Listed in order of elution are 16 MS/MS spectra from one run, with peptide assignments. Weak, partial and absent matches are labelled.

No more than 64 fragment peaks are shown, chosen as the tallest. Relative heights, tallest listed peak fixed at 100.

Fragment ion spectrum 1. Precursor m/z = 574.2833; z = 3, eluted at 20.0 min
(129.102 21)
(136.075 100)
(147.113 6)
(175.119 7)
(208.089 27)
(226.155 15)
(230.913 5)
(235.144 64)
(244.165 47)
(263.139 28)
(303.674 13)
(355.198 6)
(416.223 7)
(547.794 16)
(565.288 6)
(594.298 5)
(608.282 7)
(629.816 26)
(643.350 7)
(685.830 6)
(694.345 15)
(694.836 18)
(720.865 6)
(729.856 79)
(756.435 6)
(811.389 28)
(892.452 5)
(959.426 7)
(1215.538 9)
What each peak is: {"129.102": "y1-H2O", "136.075": "imm Y", "147.113": "y1", "226.155": "y2-H2O", "235.144": "a2", "244.165": "y2", "263.139": "b2", "355.198": "y3-NH3", "594.298": "y10++", "629.816": "y11++", "685.830": "y12-NH3++", "694.345": "y12++", "729.856": "y13++", "811.389": "y14++"}
Best hit: VYAEATH[Carbamidomethyl]PHSAQQPK (prob. 65%); alternatively VYAEATHPH[Carbamidomethyl]SAQQPK (prob. 10%)
Positional isomers that this scan does not fully resolve.

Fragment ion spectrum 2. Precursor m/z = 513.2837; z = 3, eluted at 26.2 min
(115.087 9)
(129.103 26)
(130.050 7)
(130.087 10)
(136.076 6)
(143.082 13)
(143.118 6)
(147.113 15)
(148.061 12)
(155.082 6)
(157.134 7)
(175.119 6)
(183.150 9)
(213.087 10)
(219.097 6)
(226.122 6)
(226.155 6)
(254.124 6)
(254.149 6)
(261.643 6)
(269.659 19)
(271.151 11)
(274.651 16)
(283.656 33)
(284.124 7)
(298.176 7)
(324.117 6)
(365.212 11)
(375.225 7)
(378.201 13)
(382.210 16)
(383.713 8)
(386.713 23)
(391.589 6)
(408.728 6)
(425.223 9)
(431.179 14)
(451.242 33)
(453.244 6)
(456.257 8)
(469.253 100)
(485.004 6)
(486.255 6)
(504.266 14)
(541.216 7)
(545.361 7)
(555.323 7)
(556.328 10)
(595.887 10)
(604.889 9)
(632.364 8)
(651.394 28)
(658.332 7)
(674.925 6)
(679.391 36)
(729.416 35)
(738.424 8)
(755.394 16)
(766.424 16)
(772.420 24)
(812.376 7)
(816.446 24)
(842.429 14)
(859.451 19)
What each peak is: {"129.103": "y1-H2O", "130.087": "y1-NH3", "147.113": "y1", "226.122": "b4-H2O++", "254.124": "b2-NH3", "271.151": "b2", "274.651": "b5-H2O++", "283.656": "b5++", "298.176": "internal PIS", "375.225": "y3", "378.201": "y6-NH3++", "383.713": "b7++", "386.713": "y6++", "451.242": "b4-H2O", "469.253": "b4", "486.255": "y4-H2O", "504.266": "y4", "651.394": "a6", "679.391": "b6", "738.424": "a7", "755.394": "y6-NH3", "766.424": "b7", "772.420": "y6", "842.429": "y7-NH3", "859.451": "y7"}
Best hit: NRPTPISPK[Carbamyl]EVEK (prob. 90%)

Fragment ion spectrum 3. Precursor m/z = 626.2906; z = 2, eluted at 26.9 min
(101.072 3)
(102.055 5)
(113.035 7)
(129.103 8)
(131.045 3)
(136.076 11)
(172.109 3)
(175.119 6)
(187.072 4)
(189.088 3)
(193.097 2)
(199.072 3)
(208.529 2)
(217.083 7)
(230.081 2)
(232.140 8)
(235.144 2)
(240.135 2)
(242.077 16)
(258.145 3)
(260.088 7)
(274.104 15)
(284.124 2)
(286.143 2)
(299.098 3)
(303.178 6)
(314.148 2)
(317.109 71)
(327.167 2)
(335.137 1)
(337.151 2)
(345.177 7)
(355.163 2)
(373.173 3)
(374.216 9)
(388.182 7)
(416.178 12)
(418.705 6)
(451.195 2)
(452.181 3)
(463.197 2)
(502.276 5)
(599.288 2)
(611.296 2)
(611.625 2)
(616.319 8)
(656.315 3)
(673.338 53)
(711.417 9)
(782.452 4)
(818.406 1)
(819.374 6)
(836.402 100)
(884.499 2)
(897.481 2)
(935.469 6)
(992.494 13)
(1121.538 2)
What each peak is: {"101.072": "imm Q", "102.055": "imm E", "131.045": "b1", "136.076": "imm Y", "175.119": "y1", "187.072": "internal EG", "232.140": "y2", "242.077": "b2-H2O", "260.088": "b2", "299.098": "b3-H2O", "303.178": "y3", "314.148": "internal NQA", "317.109": "b3", "335.137": "internal YGN", "374.216": "y4", "388.182": "a4", "416.178": "b4", "418.705": "y8++", "463.197": "internal YGNQ", "502.276": "y5", "599.288": "y6-NH3", "616.319": "y6", "656.315": "y7-NH3", "673.338": "y7", "819.374": "y8-NH3", "836.402": "y8", "935.469": "y9", "992.494": "y10", "1121.538": "y11"}
Best hit: [Carbamyl]-SEGVYGNQAAGR (prob. 90%)

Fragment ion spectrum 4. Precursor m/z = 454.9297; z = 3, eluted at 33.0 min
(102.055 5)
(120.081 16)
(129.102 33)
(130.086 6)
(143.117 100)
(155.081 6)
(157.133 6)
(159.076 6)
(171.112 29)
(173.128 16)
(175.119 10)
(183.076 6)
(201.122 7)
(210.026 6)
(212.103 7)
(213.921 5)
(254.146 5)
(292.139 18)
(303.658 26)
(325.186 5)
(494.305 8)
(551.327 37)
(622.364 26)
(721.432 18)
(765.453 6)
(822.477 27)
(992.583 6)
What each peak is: {"102.055": "imm E", "129.102": "y1-H2O", "130.086": "y1-NH3", "143.117": "a2", "171.112": "b2", "173.128": "internal TV-CO", "201.122": "internal TV", "292.139": "internal PH[Carbamidomethyl]", "551.327": "y4", "622.364": "y5", "721.432": "y6", "822.477": "y7", "992.583": "y9"}
Best hit: AVEAGLTVAPH[Carbamidomethyl]IK (prob. 70%)

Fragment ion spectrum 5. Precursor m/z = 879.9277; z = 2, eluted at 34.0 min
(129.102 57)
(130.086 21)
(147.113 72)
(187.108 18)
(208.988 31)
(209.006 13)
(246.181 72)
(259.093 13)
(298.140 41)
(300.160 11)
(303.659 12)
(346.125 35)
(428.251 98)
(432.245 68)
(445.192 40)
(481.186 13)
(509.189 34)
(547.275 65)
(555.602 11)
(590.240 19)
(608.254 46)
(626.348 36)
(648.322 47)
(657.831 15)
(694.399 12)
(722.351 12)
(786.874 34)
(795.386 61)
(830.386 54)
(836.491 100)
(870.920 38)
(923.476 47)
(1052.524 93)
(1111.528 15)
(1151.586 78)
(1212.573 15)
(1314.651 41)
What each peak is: {"129.102": "y1-H2O", "130.086": "y1-NH3", "147.113": "y1", "187.108": "b2", "246.181": "y2", "259.093": "internal EE", "298.140": "b3-H2O", "346.125": "internal SEE", "432.245": "y4", "445.192": "b4", "509.189": "internal SEEY", "547.275": "y5", "590.240": "b5-H2O", "608.254": "b5", "648.322": "y6", "657.831": "y11++", "722.351": "y12++", "786.874": "y13++", "795.386": "y7", "830.386": "y14++", "870.920": "precursor-H2O++", "923.476": "y8", "1052.524": "y9", "1111.528": "b9", "1151.586": "y10", "1212.573": "b10", "1314.651": "y11"}
Best hit: VSEEYVEKFTN[Deamidated]GEVK (prob. 99%)

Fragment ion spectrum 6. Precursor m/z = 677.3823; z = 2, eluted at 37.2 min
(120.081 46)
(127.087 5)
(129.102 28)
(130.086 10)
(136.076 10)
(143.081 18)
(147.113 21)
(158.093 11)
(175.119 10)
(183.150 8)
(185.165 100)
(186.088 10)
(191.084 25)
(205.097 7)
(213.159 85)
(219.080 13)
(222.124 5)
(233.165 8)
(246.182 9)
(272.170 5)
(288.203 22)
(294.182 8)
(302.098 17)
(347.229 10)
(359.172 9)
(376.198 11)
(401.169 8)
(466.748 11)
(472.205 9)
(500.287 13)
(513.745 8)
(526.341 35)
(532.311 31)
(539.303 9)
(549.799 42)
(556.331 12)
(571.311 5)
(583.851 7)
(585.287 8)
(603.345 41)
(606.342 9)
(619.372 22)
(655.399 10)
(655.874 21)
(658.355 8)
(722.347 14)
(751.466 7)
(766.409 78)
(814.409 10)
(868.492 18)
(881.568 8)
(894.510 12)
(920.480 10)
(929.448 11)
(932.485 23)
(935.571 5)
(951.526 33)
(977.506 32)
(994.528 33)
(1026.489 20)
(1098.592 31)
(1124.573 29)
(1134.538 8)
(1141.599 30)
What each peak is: nothing assigned
Best hit: no reliable match

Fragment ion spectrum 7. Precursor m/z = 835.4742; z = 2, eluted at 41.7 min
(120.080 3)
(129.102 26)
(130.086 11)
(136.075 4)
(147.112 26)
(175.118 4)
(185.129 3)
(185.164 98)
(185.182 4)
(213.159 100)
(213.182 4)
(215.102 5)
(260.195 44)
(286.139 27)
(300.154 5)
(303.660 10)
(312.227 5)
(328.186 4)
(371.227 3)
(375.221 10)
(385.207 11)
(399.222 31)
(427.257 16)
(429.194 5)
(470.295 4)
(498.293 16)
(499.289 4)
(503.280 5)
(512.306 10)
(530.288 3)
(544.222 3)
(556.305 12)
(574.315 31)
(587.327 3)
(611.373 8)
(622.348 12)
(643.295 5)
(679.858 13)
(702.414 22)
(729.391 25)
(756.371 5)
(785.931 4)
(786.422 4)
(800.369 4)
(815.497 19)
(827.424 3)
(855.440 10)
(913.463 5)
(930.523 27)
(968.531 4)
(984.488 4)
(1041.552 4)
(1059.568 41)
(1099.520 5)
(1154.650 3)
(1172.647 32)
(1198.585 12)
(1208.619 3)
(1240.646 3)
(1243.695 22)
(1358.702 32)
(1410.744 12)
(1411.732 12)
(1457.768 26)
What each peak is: nothing assigned
Best hit: unassigned

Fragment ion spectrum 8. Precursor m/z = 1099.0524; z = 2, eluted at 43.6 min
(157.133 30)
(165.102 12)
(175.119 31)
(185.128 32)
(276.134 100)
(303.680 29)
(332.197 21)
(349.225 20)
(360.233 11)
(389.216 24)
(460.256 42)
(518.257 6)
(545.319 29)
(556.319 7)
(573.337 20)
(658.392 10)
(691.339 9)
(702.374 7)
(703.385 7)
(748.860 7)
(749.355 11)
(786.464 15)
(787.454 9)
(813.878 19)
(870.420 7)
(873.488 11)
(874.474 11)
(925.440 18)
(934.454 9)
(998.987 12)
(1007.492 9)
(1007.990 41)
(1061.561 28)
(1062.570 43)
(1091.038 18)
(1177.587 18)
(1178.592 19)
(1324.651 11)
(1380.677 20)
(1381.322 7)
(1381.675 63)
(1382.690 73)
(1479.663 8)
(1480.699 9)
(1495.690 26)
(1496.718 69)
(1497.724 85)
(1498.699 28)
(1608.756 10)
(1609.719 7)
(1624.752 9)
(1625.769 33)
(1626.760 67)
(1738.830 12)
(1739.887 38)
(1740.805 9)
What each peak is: nothing assigned
Best hit: no reliable match

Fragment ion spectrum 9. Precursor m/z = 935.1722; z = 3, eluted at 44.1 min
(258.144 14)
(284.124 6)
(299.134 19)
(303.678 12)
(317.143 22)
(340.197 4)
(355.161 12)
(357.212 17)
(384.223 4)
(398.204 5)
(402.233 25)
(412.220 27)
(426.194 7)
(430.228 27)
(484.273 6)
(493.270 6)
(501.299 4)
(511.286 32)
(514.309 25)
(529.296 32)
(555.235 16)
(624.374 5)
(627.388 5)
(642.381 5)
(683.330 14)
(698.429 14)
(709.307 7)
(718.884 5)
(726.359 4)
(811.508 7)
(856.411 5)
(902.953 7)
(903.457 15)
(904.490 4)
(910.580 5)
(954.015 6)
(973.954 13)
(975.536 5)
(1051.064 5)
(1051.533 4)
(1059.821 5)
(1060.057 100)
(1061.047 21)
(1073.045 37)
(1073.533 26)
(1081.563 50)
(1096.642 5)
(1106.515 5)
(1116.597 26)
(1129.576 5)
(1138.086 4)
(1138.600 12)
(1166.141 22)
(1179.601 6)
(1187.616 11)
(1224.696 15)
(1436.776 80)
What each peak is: {"258.144": "internal SGI", "284.124": "internal PDA", "299.134": "b4-H2O", "317.143": "b4", "340.197": "internal GPGK", "355.161": "internal PDAA", "357.212": "internal SGIV", "398.204": "internal EK[Carbamyl]P", "402.233": "a5", "412.220": "b5-H2O", "426.194": "internal PDAAA", "430.228": "b5", "501.299": "a6", "511.286": "b6-H2O", "514.309": "y5", "529.296": "b6", "555.235": "internal PDAAAE", "624.374": "b7-H2O", "627.388": "y6", "642.381": "b7", "698.429": "y7", "718.884": "y14++", "811.508": "y8", "904.490": "y17++", "910.580": "y9", "975.536": "y19++", "1073.045": "y21-NH3++", "1081.563": "y21++", "1096.642": "y11", "1129.576": "y22-NH3++", "1138.086": "y22++", "1187.616": "y23++", "1224.696": "y12", "1436.776": "y14"}
Best hit: TASGIVIPDAAAEK[Carbamyl]PDQGEVLAIGPGKR (prob. 80%)

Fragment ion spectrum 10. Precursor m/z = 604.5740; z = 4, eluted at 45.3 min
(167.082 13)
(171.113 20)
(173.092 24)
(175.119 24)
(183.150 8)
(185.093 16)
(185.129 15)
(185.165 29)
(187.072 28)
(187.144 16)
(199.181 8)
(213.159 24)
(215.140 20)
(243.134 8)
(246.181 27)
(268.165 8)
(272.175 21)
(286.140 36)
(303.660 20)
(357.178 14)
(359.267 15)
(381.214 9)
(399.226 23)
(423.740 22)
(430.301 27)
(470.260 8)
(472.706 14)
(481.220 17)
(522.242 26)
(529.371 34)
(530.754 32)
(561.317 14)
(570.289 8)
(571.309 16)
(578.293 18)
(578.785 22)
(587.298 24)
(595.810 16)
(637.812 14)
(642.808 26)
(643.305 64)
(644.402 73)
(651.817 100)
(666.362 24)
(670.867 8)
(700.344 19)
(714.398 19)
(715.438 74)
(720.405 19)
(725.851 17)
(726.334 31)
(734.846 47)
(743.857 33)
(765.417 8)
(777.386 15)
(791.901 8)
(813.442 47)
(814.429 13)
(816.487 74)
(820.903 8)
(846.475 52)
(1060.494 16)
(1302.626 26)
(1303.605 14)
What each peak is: {"167.082": "internal PS-H2O", "171.113": "internal VA", "173.092": "internal TA", "185.093": "internal PS", "185.129": "internal AL", "185.165": "internal VL-CO", "187.072": "internal AD", "187.144": "internal LT-CO", "213.159": "internal VL", "215.140": "internal LT", "243.134": "internal LE", "246.181": "y2", "286.140": "internal ADV", "357.178": "internal ADVA", "359.267": "y3", "399.226": "internal PSLT", "430.301": "y4", "470.260": "internal PSLTA", "472.706": "b7-NH3++", "481.220": "b7++", "522.242": "b8-NH3++", "529.371": "y5", "530.754": "b8++", "578.293": "b9-H2O++", "578.785": "b9-NH3++", "587.298": "b9++", "642.808": "b10-H2O++", "643.305": "b10-NH3++", "644.402": "y6", "651.817": "b10++", "700.344": "b11++", "715.438": "y7", "743.857": "b12++", "816.487": "y8", "1060.494": "b8", "1302.626": "b10"}
Best hit: QFGDRH[Carbamidomethyl]YVLEPSLTADVALVK (prob. 30%); alternatively [Carbamidomethyl]-QFGDRHYVLEPSLTADVALVK (prob. 20%); alternatively QFGD[Carbamidomethyl]RHYVLEPSLTADVALVK (prob. 20%)
Positional isomers that this scan does not fully resolve.

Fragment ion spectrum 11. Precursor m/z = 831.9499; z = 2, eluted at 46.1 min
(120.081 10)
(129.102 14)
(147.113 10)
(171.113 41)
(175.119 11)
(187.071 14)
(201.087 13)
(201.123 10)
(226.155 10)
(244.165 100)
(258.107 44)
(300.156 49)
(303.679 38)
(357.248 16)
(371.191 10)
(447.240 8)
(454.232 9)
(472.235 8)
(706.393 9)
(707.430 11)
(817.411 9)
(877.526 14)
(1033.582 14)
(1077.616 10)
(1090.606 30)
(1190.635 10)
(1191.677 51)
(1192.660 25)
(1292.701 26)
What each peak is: nothing assigned
Best hit: no peptide assigned

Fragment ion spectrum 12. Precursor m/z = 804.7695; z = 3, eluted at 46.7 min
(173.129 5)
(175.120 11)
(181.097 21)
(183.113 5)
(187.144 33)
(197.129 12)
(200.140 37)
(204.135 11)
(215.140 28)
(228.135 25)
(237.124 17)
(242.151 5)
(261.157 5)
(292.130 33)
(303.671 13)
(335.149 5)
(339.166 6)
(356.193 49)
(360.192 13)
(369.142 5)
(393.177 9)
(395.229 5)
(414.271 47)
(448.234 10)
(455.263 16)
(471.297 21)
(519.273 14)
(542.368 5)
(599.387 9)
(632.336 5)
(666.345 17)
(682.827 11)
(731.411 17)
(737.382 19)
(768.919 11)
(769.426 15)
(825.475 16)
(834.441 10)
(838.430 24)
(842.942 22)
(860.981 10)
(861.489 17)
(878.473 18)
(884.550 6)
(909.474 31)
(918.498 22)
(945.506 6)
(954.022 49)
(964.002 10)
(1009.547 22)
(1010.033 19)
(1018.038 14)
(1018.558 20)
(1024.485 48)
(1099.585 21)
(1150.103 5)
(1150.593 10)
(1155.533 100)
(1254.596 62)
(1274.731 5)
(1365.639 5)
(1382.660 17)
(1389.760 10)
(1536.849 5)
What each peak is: nothing assigned
Best hit: none found

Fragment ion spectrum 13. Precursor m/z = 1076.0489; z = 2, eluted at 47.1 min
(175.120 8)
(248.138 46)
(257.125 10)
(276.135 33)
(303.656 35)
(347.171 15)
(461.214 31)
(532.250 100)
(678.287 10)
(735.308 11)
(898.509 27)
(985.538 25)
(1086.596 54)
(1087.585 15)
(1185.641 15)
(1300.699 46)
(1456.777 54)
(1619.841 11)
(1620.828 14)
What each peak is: {"175.120": "y1", "248.138": "a2", "257.125": "internal ANA", "276.135": "b2", "347.171": "b3", "461.214": "b4", "532.250": "b5", "678.287": "b6-NH3", "735.308": "b7-NH3", "898.509": "y9", "985.538": "y10", "1086.596": "y11", "1185.641": "y12", "1300.699": "y13", "1456.777": "y15", "1619.841": "y16"}
Best hit: [Carbamidomethyl]-AFANAYGVDVTSGPLNGLTAR (prob. 65%)

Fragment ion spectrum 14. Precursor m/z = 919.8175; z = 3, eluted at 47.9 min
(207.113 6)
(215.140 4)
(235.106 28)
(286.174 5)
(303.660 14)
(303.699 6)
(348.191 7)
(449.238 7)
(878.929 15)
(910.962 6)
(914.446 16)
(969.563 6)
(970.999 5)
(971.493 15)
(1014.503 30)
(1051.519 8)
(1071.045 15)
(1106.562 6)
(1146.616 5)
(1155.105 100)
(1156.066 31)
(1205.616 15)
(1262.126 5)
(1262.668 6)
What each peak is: {"207.113": "a2", "215.140": "internal LT", "235.106": "b2", "286.174": "internal ALT", "348.191": "b3", "449.238": "b4", "878.929": "y16++", "914.446": "y17++", "1014.503": "y19++", "1071.045": "y20++", "1106.562": "y21++", "1205.616": "y23++"}
Best hit: YALTPALSLAGSYTYTDGRIVGQS[Formyl]PK (prob. 10%); alternatively YALTPALSLAGS[Formyl]YTYTDGRIVGQSPK (prob. 10%); alternatively YALTPALSLAGSYT[Formyl]YTDGRIVGQSPK (prob. 5%); alternatively YALTPALSLAGSYTYT[Formyl]DGRIVGQSPK (prob. 5%)
Positional isomers that this scan does not fully resolve.

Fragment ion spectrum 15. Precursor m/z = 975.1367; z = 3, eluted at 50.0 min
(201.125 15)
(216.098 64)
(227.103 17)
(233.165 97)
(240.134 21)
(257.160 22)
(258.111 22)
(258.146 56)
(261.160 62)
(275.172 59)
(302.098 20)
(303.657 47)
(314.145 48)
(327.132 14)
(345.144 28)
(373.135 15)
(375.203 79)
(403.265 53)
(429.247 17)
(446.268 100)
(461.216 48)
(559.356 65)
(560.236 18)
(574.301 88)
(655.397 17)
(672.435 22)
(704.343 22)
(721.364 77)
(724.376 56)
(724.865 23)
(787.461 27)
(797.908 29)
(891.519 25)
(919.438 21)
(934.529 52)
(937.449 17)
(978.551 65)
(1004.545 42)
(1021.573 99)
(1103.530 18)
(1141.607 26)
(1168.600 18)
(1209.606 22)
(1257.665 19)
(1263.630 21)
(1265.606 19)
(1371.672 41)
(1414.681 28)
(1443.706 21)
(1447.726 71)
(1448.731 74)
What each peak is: {"216.098": "internal SQ", "233.165": "a2", "257.160": "y2-H2O", "258.146": "y2-NH3", "261.160": "b2", "275.172": "y2", "302.098": "internal ADD", "314.145": "internal NAQ", "373.135": "internal AADD", "375.203": "b3", "429.247": "y3-NH3", "446.268": "y3", "461.216": "internal NAQF", "559.356": "y4", "574.301": "b5", "672.435": "y5", "704.343": "b6-NH3", "721.364": "b6", "787.461": "y6", "919.438": "b8-NH3", "934.529": "y7", "1004.545": "y8-NH3", "1021.573": "y8", "1414.681": "y11"}
Best hit: FINAQFSQSQESAADDYSFDLLK[Carbamyl]QK (prob. 90%)

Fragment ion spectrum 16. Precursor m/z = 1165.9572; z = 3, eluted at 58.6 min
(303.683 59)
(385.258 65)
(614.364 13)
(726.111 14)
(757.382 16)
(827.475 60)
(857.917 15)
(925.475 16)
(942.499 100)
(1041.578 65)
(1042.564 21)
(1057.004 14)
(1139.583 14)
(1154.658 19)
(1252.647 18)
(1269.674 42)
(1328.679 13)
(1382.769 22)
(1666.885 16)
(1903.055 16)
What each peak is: {"827.475": "y8", "925.475": "y9-NH3", "942.499": "y9", "1041.578": "y10", "1154.658": "y11", "1252.647": "y12-NH3", "1269.674": "y12", "1382.769": "y13", "1666.885": "y16"}
Best hit: VKAEGAQSPADVLM[Oxidation]TVDVGNLLDLVDGGLTQPVR as its M+2 isotope (prob. 50%)

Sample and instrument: The origin of the sample is Burkholderia sp. H5.7(2011). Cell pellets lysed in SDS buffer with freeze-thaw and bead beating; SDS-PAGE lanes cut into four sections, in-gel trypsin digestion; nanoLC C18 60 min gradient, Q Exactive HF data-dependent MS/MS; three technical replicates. The sample: strain: SRS-46; genome: SAMN08567954; material: cells; treatment: uranyl nitrate; dose: 1000 µM uranium; time: 1 day; medium: 4 M medium with 0.04% yeast extract. Proteins were cut into peptides with trypsin.